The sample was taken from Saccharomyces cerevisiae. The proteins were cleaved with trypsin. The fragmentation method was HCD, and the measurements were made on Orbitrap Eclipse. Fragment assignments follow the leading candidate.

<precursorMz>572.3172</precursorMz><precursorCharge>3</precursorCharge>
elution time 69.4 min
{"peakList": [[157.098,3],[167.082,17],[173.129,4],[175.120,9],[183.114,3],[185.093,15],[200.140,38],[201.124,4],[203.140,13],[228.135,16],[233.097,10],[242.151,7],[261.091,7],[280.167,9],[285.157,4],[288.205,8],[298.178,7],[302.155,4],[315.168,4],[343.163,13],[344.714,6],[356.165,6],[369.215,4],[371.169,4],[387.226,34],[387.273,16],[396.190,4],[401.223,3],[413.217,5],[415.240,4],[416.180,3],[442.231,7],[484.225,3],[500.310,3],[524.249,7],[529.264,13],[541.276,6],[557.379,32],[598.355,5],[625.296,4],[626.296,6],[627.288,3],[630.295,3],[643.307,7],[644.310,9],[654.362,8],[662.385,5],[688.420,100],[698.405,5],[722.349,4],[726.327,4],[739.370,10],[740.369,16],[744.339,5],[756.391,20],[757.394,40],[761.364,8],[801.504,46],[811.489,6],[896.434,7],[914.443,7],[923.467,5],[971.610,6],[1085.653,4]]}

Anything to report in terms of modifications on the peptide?
Yes, specifically acetylation on K7 and acetylation on K10.

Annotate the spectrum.
175.120 y1; 288.205 y2; 387.273 y3; 557.379 y4; 688.420 y5; 344.714 y5 2+; 801.504 y6; 971.610 y7; 1085.653 y8; 261.091 b2; 630.295 b5; 744.339 b6; 914.443 b7; 356.165 b3-H2O; 484.225 b4-H2O; 726.327 b6-H2O; 896.434 b7-H2O; 233.097 a2; 242.151 int LQ; 285.157 int NK[Acetyl]; 302.155 int MK[Acetyl]; 371.169 int QQN; 401.223 int MK[Acetyl]V; 413.217 int QNK[Acetyl]; 415.240 int K[Acetyl]IM; 541.276 int QQNK[Acetyl]

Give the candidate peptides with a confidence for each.
1. EMLQQNK[Acetyl]IMK[Acetyl]VIR - 90%

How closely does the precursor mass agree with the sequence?
By calculation the m/z is 572.3163, which means an error of +1.6 ppm.

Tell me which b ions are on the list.
b2, b5, b6 and b7.